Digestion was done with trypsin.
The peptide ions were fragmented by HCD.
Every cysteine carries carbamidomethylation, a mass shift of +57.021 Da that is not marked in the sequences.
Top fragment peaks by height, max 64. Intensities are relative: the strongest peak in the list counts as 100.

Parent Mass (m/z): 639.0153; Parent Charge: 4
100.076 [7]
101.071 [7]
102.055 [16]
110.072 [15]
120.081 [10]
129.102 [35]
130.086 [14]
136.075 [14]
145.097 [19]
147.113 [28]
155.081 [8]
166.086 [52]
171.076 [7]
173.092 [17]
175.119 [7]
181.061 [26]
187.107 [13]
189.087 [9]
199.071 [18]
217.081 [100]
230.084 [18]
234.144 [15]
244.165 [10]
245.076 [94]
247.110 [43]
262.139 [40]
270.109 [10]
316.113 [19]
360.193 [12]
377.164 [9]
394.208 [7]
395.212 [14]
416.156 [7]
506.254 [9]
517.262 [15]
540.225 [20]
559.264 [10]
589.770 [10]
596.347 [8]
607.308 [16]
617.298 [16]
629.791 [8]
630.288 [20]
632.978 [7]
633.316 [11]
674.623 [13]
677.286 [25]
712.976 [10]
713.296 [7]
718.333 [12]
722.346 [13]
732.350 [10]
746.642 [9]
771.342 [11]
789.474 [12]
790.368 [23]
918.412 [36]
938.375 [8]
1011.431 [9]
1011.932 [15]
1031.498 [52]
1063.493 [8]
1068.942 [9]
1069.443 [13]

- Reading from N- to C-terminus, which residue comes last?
  Lysine, i.e. K.

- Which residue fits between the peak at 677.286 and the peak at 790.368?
  The observed gap, 113.082, agrees with the residue mass of leucine or isoleucine (L/I), 113.084.

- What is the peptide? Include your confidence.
  DEATDGGGDNKEGEDSSVIHYDDK (99%)

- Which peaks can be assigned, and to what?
  217.081 a2 | 245.076 b2 | 262.139 y2 | 129.102 y1-H2O | 147.113 y1 | 677.286 y5 | 790.368 y6 | 540.225 y4 | 145.097 internal-AT-CO | 316.113 b3 | 173.092 internal-AT | 102.055 imm E | 1011.932 y19^2 isotope | 110.072 imm H | 130.086 y1-NH3 | 136.075 imm Y | 674.623 y19^3 | 1069.443 y20^2 isotope | 187.107 internal-SV | 589.770 y10^2 | 712.976 y20^3 | 189.087 y3^2 | 377.164 y3 | 746.642 y21^3 | 1068.942 y20^2 | 1011.431 y19^2 | 155.081 internal-AT-H2O | 1063.493 y9 | 416.156 internal-HYD

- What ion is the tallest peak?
  The signal at m/z 217.081 is annotated a2: the first 2 residues (DE), charge 1+, minus CO.